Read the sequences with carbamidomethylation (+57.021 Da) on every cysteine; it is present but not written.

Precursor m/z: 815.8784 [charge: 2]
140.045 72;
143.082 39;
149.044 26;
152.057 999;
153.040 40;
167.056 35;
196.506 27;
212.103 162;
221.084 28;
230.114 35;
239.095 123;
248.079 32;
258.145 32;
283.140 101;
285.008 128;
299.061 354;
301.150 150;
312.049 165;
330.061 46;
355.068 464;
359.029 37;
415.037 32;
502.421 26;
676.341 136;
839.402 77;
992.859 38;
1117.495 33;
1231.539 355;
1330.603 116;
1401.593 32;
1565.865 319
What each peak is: 676.341 -> y6, 839.402 -> y7 +Y, 1117.495 -> y9 +DY, 1231.539 -> y10 +N, 1330.603 -> y11 +V, 143.082 -> b2 +AA, 230.114 -> b3 +S, 301.150 -> b4 +A, 258.145 -> y2-NH3, 212.103 -> b3-H2O, 283.140 -> b4-H2O
Potential peptides:
1) AASAVNDYYGTWGQK - high, 99%
PTMs: none; Formula: C73H103N19O24; Calculated mass: 1629.7423 Da; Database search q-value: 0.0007; Precursor neutral mass: 1629.742 Da; Specificity: one end was not made by the enzyme

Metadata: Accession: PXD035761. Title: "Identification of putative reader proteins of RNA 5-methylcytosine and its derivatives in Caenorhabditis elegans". The sample under study is from Caenorhabditis elegans. The sample: material: whole worm lysate, RNA bait pulldown; time: gravid adult; medium: NGM plates with E. coli HB101. enzyme=trypsin. What were the spectra measured on? Q Exactive. Fragments with a clear isotope pattern were recalculated as singly charged ions.